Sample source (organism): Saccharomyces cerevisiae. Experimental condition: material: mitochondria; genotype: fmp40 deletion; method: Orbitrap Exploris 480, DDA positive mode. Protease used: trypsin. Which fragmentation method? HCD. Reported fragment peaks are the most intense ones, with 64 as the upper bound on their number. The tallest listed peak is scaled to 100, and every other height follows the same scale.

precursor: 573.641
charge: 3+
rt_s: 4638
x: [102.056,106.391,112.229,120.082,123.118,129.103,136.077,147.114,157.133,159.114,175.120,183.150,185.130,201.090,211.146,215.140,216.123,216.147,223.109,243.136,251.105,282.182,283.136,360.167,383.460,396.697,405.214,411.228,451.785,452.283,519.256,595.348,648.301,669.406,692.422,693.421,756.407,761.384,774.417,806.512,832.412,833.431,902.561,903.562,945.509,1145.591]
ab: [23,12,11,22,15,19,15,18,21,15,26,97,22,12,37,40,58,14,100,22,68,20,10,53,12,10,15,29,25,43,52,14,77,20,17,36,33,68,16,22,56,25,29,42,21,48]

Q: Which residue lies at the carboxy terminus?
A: Arginine, i.e. R.

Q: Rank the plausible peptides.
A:
- SYLPIAELAIENTER (99%)

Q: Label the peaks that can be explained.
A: 223.11 a2 | 183.15 int LP-CO | 648.30 y5 | 761.38 y6 | 251.11 b2 | 519.26 y4 | 1145.59 y10 | 215.14 int EL-CO | 211.15 int LP | 411.23 int PIAE | 175.12 y1 | 102.06 imm. E | 185.13 int IA | 243.14 int EL | 157.13 int IA-CO | 945.51 y8 | 282.18 int PIA | 774.42 b7 | 136.08 imm. Y | 405.21 y3 | 595.35 int PIAELA | 201.09 int AE